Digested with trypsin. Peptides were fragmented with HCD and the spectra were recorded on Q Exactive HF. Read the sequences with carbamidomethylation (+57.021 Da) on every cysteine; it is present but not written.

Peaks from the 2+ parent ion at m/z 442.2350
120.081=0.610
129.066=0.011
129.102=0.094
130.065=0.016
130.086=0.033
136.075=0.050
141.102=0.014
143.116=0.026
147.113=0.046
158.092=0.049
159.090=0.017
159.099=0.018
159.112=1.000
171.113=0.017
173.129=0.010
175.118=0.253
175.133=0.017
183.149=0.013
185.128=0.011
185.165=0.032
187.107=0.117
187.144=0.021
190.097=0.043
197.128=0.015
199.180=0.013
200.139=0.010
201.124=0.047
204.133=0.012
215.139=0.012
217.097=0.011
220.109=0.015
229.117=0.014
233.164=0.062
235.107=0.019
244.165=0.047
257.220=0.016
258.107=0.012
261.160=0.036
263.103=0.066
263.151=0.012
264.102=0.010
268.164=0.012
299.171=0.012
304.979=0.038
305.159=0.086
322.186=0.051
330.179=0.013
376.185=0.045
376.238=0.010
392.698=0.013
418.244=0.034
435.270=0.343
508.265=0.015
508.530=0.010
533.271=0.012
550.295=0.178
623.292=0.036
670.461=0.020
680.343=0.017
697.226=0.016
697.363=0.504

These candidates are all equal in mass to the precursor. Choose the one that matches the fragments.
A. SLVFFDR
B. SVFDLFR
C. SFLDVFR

Which one? B, SVFDLFR.

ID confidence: 99%
Labelled peaks:
120.081 → Imm-F
158.092 → y1-NH3
159.112 → a2
175.118 → y1
187.107 → b2
201.124 → int DL-CO
229.117 → int DL
233.164 → int LF-CO
235.107 → int FD-CO
261.160 → int LF
263.103 → int FD
305.159 → y2-NH3
322.186 → y2
376.185 → int FDL
418.244 → y3-NH3
435.270 → y3
533.271 → y4-NH3
550.295 → y4
680.343 → y5-NH3
697.363 → y5